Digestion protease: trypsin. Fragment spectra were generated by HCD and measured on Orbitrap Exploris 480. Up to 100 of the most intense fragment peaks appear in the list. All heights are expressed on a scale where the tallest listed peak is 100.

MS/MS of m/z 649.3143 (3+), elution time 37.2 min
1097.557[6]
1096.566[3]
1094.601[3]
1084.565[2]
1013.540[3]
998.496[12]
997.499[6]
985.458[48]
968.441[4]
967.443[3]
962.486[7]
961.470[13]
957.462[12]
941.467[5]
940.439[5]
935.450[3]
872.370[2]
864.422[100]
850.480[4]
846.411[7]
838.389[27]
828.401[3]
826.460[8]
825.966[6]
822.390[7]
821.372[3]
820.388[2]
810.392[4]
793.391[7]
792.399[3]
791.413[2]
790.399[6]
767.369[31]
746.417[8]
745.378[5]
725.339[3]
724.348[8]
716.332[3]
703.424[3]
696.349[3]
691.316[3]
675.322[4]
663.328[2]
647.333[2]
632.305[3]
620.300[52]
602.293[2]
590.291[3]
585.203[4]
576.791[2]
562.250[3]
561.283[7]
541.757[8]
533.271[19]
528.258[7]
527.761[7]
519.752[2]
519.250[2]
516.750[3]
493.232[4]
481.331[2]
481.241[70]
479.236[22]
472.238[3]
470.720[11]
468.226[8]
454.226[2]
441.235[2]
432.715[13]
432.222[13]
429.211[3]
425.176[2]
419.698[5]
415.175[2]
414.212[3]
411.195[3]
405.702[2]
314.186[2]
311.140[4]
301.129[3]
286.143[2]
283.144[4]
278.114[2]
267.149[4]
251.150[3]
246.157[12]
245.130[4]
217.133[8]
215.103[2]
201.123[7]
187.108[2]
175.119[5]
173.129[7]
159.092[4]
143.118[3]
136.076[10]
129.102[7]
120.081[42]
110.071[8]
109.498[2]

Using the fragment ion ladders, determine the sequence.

Precursor m/z 649.3143, charge 3+, neutral mass 1944.921 Da.

Beginning at water plus a proton (19.018), read the y ions from the C-terminus:
y1 175.119: +156.101 = R
y2 246.157: +71.038 = A
y 432.222: +186.065 = perhaps W, or A + D, or E + G (order unknown)
y 533.271: +101.049 = T
y 620.300: +87.029 = S
y 767.369: +147.069 = F
y 864.422: +97.053 = P
y 961.470: +97.048 = P
Last y -> MH+ (whole peptide): 984.46 = unidentified residues

Reading the b ions from the N-terminus, with a proton (1.007) as the start:
b2 311.140: +310.133 = perhaps F + Y (order unknown)
b4 561.283: +250.143 = perhaps H + L/I (order unknown)
b5 724.348: +163.065 = Y
b6 838.389: +114.041 = N
b7 985.458: +147.069 = F

From these steps alone: {310.133}{250.143}YNFPPFST{186.065}AR.

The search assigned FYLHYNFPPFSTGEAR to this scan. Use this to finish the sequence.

310.133 Da is FY, whose residues add up to 310.132.
250.143 Da is LH, whose residues add up to 250.143.
186.065 Da is GE, whose residues add up to 186.064.
The whole peptide comes to 1944.916 Da, against 1944.921 measured.

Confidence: 99%
Fragment annotation:
- 110.071: H immonium
- 120.081: F immonium
- 136.076: Y immonium
- 175.119: y1+
- 217.133: int(FP-CO)
- 245.130: int(FP)
- 246.157: y2+
- 251.150: int(LH)
- 278.114: int(YN)
- 283.144: a2+
- 301.129: int(HY)
- 311.140: b2+
- 414.212: y4-H2O+
- 415.175: int(HYN)
- 419.698: b6++
- 429.211: int(PPFS)
- 432.222: y4+
- 432.715: y8++
- 472.238: y9-H2O++
- 481.241: y9++
- 493.232: b7++
- 528.258: int(LHYN)
- 533.271: y5+
- 541.757: b8++
- 561.283: b4+
- 590.291: b9++
- 602.293: y6-H2O+
- 620.300: y6+
- 696.349: a5+
- 724.348: b5+
- 767.369: y7+
- 810.392: a6+
- 838.389: b6+
- 846.411: y8-H2O+
- 864.422: y8+
- 957.462: a7+
- 961.470: y9+
- 967.443: b7-H2O+
- 968.441: b7-NH3+
- 985.458: b7+